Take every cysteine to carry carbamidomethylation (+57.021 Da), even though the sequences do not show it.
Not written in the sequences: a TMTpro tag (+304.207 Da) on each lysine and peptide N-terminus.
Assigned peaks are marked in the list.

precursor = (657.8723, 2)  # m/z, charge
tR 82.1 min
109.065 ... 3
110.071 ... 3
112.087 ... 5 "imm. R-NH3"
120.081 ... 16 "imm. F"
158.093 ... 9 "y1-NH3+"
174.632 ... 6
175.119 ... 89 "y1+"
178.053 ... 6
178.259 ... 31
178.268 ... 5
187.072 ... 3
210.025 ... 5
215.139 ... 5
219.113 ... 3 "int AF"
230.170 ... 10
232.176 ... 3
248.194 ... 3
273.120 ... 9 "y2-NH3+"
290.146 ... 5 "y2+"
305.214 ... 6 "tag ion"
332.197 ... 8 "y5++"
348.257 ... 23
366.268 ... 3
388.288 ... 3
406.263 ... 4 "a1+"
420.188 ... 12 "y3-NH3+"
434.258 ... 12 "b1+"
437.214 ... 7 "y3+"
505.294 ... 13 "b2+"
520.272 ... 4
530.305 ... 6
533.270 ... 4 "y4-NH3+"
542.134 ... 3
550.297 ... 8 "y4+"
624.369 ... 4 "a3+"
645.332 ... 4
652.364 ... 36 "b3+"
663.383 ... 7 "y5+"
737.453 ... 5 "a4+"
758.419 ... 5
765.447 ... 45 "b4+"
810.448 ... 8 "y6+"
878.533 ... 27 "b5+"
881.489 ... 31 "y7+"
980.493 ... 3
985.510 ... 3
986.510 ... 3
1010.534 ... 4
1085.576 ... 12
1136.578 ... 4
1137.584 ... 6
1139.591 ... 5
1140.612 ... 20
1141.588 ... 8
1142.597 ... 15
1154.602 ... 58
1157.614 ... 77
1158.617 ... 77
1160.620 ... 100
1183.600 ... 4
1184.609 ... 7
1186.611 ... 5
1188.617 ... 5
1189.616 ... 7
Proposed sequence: EAFLLFDR (prob. 99%)
Formula: C56[13C]7H96N12[15N]2O16 | Cleavages seen: 7 of 7 | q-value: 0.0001 | Observed mass: 1313.730 Da | Order not fixed by the main ion series: none

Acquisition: The specimen is from Mus musculus. Recorded for this sample: material: heart. Digestion was done with trypsin. For these measurements the instrument was Orbitrap Fusion Lumos and fragmentation was done by HCD.